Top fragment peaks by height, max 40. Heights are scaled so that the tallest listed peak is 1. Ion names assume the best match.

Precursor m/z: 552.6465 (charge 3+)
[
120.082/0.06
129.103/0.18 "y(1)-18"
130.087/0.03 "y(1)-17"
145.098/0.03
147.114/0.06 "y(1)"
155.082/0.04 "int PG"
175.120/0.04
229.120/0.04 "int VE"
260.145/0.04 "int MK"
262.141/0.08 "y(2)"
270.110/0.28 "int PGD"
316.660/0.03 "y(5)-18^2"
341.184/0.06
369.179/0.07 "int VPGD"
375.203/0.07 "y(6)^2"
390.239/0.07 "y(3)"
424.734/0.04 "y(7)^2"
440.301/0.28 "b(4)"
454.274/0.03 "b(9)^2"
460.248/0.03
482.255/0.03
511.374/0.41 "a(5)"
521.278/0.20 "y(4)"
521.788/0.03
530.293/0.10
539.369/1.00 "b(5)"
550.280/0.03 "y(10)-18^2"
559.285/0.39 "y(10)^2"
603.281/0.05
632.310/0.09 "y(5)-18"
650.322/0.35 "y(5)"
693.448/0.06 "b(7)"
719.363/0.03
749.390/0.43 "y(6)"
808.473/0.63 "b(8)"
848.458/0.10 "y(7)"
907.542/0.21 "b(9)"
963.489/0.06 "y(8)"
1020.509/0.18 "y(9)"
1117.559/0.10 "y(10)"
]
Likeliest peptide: RIIGVPGDVVEMKDK
Probability correct: 99%
Not ruled out: none
Modifications: none | Formula: C72H126N20O22S | Calculated monoisotopic mass: 1654.9076 Da | Error: +6.1 ppm | Cleavages seen: 11 of 14 | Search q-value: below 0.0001

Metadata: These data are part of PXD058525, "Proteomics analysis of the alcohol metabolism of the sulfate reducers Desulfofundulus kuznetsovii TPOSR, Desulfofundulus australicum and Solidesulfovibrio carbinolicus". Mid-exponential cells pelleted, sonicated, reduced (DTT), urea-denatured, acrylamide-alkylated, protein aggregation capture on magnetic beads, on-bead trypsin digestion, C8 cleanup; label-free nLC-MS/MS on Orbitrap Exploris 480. The protein sample was treated with trypsin for digestion. The peptide ions were fragmented by HCD; the mass spectrometer was Orbitrap Exploris 480.